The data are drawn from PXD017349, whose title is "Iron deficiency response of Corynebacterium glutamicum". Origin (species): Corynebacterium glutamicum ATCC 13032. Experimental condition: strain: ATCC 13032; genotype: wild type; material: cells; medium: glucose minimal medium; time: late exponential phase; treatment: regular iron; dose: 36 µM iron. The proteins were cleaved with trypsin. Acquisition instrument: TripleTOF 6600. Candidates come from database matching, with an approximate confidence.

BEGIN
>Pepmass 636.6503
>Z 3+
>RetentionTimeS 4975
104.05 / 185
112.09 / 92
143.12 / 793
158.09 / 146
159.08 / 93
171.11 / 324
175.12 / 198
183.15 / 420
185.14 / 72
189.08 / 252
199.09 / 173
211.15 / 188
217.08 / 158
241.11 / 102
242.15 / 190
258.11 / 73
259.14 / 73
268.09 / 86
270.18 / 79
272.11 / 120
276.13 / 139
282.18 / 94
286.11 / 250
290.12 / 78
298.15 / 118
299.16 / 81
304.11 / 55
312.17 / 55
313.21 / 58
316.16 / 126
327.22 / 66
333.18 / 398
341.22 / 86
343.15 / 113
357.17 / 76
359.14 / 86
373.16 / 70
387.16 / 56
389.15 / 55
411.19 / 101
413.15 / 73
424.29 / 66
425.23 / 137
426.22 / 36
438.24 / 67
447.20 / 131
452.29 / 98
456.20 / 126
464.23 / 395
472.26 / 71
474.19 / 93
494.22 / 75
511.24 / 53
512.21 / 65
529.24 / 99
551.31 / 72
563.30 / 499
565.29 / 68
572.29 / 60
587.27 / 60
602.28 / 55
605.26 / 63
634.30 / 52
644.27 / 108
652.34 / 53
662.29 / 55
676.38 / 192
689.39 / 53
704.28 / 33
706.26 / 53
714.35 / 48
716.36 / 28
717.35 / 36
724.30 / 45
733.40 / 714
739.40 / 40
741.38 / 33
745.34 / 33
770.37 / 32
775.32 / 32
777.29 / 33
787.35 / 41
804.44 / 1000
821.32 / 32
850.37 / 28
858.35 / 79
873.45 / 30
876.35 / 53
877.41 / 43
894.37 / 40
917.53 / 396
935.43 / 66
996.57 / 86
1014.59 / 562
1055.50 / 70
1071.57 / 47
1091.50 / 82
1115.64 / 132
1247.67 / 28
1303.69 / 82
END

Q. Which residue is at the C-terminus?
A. R, arginine.

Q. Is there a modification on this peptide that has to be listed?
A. No, there is none to report.

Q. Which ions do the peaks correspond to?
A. y1 +R = 175.12; y3 +GT = 333.18; y4 +M = 464.23; y5 +V = 563.30; y6 +L = 676.38; y7 +G = 733.40; y8 +A = 804.44; y9 +L = 917.53; y10 +P = 1014.59; y11 +T = 1115.64; y13 +GM = 1303.69; y13++ = 652.34; b2 +AV = 171.11; b6 = 605.26; b7 +G = 662.29; b9 +MT = 894.37; y1-NH3 = 158.09; y2-NH3 = 259.14; y3-NH3 = 316.16; y4-NH3 = 447.20; y7-NH3 = 716.36; y10-H2O = 996.57; b5-H2O = 456.20; b7-H2O = 644.27; b8-H2O = 775.32; b9-H2O = 876.35; a2 = 143.12; int PL-CO = 183.15; int PL = 211.15; int DT = 217.08; int LAG = 242.15; int GLV = 270.18; int PLA = 282.18; int GMT = 290.12; int PLAGL = 452.29; imm M = 104.05

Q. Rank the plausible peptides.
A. AVDTSMGMTPLAGLVMGTR
Probability: 99%

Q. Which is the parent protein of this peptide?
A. Acetate kinase (ackA, P77845), residues 224 to 242.